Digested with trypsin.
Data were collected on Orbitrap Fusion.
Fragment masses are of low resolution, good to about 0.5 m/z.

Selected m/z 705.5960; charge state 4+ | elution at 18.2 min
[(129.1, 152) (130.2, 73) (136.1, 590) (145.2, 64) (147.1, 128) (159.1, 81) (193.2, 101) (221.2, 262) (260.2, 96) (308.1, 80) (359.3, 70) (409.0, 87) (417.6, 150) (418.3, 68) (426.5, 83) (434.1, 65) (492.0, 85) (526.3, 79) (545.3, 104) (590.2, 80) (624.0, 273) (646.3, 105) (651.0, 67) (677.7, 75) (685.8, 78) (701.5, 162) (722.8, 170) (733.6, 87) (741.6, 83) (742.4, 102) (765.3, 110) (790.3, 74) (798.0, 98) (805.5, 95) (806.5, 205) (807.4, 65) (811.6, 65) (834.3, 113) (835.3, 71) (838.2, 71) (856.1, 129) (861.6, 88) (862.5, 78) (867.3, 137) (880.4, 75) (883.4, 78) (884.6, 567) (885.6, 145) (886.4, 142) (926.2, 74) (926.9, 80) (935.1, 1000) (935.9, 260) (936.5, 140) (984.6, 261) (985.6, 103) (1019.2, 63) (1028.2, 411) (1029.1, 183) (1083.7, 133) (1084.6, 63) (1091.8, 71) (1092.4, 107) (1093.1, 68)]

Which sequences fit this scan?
{"YGSGSGQQSVTGVEQKEDVNSHWVIK": "99%"}

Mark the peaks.
129.1 y1-H2O, 136.1 Y immonium, 147.1 y1, 159.1 W immonium, 193.2 a2, 221.2 b2, 260.2 y2, 308.1 b3, 359.3 y3, 492.0 y8^2, 545.3 y4, 590.2 y15^3, 624.0 y16^3, 685.8 y18^3, 701.5 precursor-H2O^4, 733.6 b15^2, 765.3 b8, 790.3 y21^3, 806.5 y13^2, 834.3 b9-H2O, 838.2 y23^3, 856.1 y14^2, 867.3 y24^3, 883.4 y7, 884.6 y15^2, 926.2 y16-H2O^2, 935.1 y16^2, 984.6 y17^2, 1019.2 y18-H2O^2, 1028.2 y18^2, 1092.4 b12-NH3 or y19^2

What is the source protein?
GH21273p (BEST:LD29996, Q9VNA3, Drosophila melanogaster), residues 51 to 76.

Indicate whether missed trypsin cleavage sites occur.
The enzyme failed to cut after K16, giving a count of 1.

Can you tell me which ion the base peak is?
At m/z 935.1 the ion is y16^2, which denotes the last 16 residues (TGVEQKEDVNSHWVIK), charge 2+.

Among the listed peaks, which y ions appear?
y1, y2, y3, y4, y7, y8, y13, y14, y15, y16, y17, y18, y21, y23 and y24.